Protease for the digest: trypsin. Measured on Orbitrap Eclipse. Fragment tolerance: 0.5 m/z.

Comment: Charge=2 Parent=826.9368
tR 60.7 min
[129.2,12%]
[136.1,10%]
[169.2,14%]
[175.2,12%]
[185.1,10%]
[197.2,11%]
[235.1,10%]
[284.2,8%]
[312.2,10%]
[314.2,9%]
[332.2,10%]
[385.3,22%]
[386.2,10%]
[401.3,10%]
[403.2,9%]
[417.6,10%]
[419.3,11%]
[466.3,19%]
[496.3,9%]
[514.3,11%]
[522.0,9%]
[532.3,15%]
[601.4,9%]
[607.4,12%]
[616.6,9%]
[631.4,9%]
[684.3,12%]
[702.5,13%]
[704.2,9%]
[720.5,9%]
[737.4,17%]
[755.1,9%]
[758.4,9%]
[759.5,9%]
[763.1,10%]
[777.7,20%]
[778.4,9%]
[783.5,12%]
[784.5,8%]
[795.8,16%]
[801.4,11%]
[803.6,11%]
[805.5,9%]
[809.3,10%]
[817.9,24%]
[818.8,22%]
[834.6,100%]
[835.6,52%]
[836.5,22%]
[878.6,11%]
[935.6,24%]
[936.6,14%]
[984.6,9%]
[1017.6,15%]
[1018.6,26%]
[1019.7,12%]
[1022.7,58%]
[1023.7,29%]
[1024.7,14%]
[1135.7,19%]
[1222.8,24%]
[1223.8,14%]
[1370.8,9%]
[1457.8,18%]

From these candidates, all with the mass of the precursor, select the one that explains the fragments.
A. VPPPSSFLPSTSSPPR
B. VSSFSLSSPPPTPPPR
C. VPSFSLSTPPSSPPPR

C
Number of matched b and y ions: 4 for A, 5 for B and 13 for C.

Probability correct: 99%
Assignments:
m/z 834.6: y8
m/z 1022.7: y10
m/z 835.6: y8 M+1
m/z 1023.7: y10 M+1
m/z 1222.8: y12
m/z 935.6: y9
m/z 817.9: prec-H2O++
m/z 777.7: y15++
m/z 466.3: y4
m/z 1135.7: y11
m/z 737.4: y7
m/z 936.6: y9 M+1
m/z 169.2: a2
m/z 1223.8: y12 M+1
m/z 175.2: y1
m/z 197.2: b2
m/z 720.5: y7-NH3
m/z 631.4: b6
m/z 284.2: b3